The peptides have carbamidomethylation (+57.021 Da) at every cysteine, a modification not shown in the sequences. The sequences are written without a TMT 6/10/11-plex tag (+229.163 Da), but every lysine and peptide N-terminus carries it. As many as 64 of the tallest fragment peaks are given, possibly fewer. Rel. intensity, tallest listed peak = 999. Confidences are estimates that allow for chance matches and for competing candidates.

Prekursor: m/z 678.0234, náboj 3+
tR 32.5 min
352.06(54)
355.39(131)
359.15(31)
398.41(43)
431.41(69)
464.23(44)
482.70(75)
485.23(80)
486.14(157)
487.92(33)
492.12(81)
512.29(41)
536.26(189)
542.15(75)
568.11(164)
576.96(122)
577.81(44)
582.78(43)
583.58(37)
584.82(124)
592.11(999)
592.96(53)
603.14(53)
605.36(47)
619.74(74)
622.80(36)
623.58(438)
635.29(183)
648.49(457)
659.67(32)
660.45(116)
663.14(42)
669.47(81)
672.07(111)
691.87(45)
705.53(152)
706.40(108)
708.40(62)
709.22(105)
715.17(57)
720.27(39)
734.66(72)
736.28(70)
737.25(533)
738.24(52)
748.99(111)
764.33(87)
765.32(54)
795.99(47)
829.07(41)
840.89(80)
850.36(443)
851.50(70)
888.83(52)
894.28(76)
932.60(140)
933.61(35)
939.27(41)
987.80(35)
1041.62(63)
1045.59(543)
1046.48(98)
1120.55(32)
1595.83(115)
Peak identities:
536.26	y2 +CK
623.58	y3 +S
737.25	y4 +N
850.36	y5 +L
635.29	y9++
708.40	y10++ +F
359.15	b1 +E
764.33	b4 +EEF
932.60	b6 +PA
1045.59	b7 +L
592.11	b8++ +H
648.49	b9++ +L
705.53	b10++ +N
748.99	b11++ +S
605.36	y3-H2O
720.27	y4-NH3
485.23	y6-H2O++
582.78	b8-H2O++
672.07	precursor-H2O+++
738.24	y4 isotope
765.32	b4 isotope
851.50	y5 isotope
933.61	b6 isotope
1046.48	b7 isotope
What it could be:
#1 EEEFPALHLNSCK | very strong
Mods: only the fixed ones | Calculated mass: 2031.0501 Da | Error: -0.9 ppm | Backbone bonds with an ion: 9 of 12 | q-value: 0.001 | From protein: Sodium-dependent neutral amino acid transporter B(0)AT2 (SLC6A15, Q9H2J7) | Protein positions: 415-427 | Precursor neutral mass: 2031.048 Da | Order not fixed by the main ion series: P5-A6, C12-K13

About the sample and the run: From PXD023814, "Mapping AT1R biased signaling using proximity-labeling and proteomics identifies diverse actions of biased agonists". Origin (species): Homo sapiens. The digesting enzyme was trypsin. Fragmentation method: CID. Fragment masses are of low resolution, good to about 0.5 m/z.